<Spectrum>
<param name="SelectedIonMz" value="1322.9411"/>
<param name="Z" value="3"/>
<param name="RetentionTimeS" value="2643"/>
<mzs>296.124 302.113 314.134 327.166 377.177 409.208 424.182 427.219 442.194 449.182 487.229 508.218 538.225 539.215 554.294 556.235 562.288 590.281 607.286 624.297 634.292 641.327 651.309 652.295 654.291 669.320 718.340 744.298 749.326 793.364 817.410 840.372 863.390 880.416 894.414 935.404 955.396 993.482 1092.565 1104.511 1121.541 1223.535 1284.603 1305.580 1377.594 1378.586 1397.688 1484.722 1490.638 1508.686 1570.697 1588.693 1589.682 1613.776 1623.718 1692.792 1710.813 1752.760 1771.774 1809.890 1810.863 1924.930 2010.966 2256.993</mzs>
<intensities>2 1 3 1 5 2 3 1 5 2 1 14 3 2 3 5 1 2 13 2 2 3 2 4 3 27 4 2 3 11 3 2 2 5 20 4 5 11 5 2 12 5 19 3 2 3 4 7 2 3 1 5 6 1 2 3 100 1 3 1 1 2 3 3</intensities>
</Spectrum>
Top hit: DPQTNLPNPDMVWDFWSNVPESLYQVTWVMSDR, good, 95%
Modifications: none; Elemental formula: C179H256N44O55S2; Calculated mass: 3965.8029 Da; Precursor mass error: -0.4 ppm; Backbone bonds with an ion: 21 of 32; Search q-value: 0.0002; Organism: Helicobacter pylori; Order taken from the database: D1-T4, P7-N8, P9-M11, V12-W13, F15-W16, S17-N18, S31-R33
Ions assigned:
y3: 377.177
y4: 508.218
y5: 607.286
y6: 793.364
y7: 894.414
y8: 993.482
y9: 1121.541
y10: 1284.603
y11: 1397.688
y12: 1484.722
y13: 1613.776
y14: 1710.813
y15: 1809.890
y17: 2010.966
b4: 442.194
b5: 556.235
b6: 669.320
b8: 880.416
b11: 1223.535
b13: 1508.686
b14: 1623.718
b19: 2256.993
y9-NH3: 1104.511
y10-NH3++: 634.292
y14-H2O: 1692.792
b4-H2O: 424.182
b5-H2O: 538.225
b5-NH3: 539.215
b6-H2O: 651.309
b6-NH3: 652.295
b8-NH3: 863.390
b12-NH3: 1305.580
b15-H2O: 1752.760
a6: 641.327
int PES-H2O: 296.124
int WD: 302.113
int PES: 314.134
int PQT: 327.166
int PESL: 427.219
int WDF: 449.182
int WSNV: 487.229
int PQTNL: 554.294
int PESLY: 590.281
int PNPDMV: 654.291
int PESLYQ: 718.340
int PDMVWD: 744.298

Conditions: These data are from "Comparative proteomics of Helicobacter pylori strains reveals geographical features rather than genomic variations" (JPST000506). Protein cleavage by trypsin.